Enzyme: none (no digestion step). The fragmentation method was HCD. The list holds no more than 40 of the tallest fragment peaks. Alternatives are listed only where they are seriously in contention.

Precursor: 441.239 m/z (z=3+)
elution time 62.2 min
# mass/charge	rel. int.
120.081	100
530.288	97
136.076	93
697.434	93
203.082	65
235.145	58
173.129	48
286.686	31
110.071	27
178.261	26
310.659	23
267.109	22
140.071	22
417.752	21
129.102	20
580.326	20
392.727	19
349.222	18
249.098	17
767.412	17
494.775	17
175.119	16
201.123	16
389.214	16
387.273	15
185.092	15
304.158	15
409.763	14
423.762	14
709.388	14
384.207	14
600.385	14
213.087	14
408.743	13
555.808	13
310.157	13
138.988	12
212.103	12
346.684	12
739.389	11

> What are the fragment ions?
175.119 y1 +R; 286.686 y4²⁺ +LQR; 392.727 y6²⁺ +PD; 494.775 y8²⁺ +GF; 530.288 y9²⁺ +A; 767.412 y6-NH3; 384.207 y6-NH3²⁺; 235.145 a2; 185.092 int(PD-CO); 213.087 int(PD); 120.081 F immonium; 136.076 Y immonium

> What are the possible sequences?
YVAGFPDLQRR
Match probability: 99%